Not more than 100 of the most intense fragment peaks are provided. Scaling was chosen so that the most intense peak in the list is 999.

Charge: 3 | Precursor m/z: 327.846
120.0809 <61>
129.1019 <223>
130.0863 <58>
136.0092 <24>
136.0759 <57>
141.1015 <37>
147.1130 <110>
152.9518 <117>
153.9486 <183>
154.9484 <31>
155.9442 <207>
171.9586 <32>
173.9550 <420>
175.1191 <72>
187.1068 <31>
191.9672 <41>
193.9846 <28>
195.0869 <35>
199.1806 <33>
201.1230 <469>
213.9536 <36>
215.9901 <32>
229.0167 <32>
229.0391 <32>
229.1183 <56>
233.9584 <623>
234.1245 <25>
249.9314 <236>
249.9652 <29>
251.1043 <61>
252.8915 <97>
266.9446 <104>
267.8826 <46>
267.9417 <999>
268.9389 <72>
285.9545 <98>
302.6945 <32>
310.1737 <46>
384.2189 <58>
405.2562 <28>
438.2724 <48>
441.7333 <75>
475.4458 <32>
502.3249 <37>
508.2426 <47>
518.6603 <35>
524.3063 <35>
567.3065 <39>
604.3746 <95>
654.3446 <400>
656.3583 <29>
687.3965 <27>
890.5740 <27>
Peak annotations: [(147.1130, "y1 +K"), (310.1737, "y2 +Y"), (438.2724, "y3 +K"), (567.3065, "y4 +E"), (654.3446, "y5 +S"), (384.2189, "y6++ +L"), (441.7333, "y7++ +D"), (129.1019, "y1-H2O"), (130.0863, "y1-NH3"), (187.1068, "a2"), (136.0759, "imm(Y)")]
Possible identities:
#1 VDLSEKYK: 0.99
Molecular formula: C44H72N10O15
Theoretical neutral mass: 980.5179 Da
Explained intensity: 19%
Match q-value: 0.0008
Source protein: Matrin-3 (MATR3, P43243)
Organism: Homo sapiens
Neutral mass: 980.516 Da

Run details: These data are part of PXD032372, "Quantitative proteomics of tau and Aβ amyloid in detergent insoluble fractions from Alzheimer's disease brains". The biological source of the sample is Homo sapiens. Sample details: material: frontal cortex; clinical group: Alzheimer's disease. The protease here was trypsin. For these measurements the instrument was Orbitrap Eclipse and fragmentation was done by HCD.